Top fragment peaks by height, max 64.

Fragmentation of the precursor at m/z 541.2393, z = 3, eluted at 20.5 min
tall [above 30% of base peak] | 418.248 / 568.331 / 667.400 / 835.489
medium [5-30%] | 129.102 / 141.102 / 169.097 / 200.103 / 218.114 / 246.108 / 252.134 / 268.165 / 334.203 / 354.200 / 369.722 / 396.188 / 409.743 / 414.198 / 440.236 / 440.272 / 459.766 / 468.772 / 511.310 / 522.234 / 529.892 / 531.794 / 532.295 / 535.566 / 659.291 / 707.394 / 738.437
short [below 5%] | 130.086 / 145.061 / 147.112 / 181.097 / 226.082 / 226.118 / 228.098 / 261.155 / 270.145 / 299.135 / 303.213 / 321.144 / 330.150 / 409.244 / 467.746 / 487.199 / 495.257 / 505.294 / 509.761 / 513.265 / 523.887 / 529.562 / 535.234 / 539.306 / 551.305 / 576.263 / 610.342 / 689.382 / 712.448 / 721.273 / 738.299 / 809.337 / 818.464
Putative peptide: QNNNHFAHHTC[Carbamidomethyl]NK - probable
PTMs: carbamidomethylation on C11; Molecular formula: C66H96N26O21S; Monoisotopic mass: 1620.6964 Da; Mass error: -0.2 ppm; Share of listed intensity explained: 9%; Bond coverage: 5 of 12; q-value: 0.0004; Stretches of unproven order: Q1-N4, H5-H8, T10-C11
Annotation: 147.112 y1+ | 261.155 y2+ | 522.234 y4+ | 659.291 y5+ | 330.150 y5++ | 576.263 y9++ | 738.299 b12++ | 129.102 y1-H2O+ | 130.086 y1-NH3+ | 321.144 y5-H2O++ | 226.082 b2-NH3+ | 809.337 b7-NH3+ | 535.234 precursor-H2O+++ | 535.566 precursor-NH3+++

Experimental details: Digested with trypsin. Instrument: Orbitrap Fusion.